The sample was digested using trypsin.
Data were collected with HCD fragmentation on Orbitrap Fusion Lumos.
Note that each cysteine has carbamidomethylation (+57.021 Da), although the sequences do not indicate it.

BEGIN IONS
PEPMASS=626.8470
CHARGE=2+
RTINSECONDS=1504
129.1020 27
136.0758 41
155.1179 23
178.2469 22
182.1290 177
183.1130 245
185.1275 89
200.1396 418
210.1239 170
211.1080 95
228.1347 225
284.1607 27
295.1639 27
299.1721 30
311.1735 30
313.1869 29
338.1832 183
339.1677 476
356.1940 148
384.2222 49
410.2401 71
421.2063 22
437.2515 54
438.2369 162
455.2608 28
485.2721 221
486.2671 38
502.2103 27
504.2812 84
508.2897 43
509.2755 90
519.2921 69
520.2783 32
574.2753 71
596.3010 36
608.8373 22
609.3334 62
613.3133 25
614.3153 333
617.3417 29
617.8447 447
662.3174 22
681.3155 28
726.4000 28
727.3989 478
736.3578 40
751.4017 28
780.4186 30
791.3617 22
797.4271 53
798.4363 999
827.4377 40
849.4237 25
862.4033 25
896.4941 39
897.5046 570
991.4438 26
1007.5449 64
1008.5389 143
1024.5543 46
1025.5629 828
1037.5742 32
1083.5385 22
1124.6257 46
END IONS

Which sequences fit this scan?
QVQVALETAQR(+10.01)
Conf.: 99%

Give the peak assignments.
m/z 185.1275: y1
m/z 200.1396: a2
m/z 210.1239: b2-H2O
m/z 211.1080: b2-NH3
m/z 228.1347: b2
m/z 299.1721: internal QVA
m/z 313.1869: y2
m/z 338.1832: b3-H2O
m/z 339.1677: b3-NH3
m/z 356.1940: b3
m/z 384.2222: y3
m/z 437.2515: b4-H2O
m/z 438.2369: b4-NH3
m/z 455.2608: b4
m/z 485.2721: y4
m/z 504.2812: y9-H2O 2+
m/z 508.2897: b5-H2O
m/z 509.2755: b5-NH3
m/z 596.3010: y5-H2O
m/z 614.3153: y5
m/z 617.8447: p-H2O 2+
m/z 727.3989: y6
m/z 751.4017: b7-NH3
m/z 780.4186: y7-H2O
m/z 798.4363: y7
m/z 897.5046: y8
m/z 1007.5449: y9-H2O
m/z 1008.5389: y9-NH3
m/z 1025.5629: y9
m/z 1124.6257: y10

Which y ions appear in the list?
y1, y2, y3, y4, y5, y6, y7, y8, y9 and y10.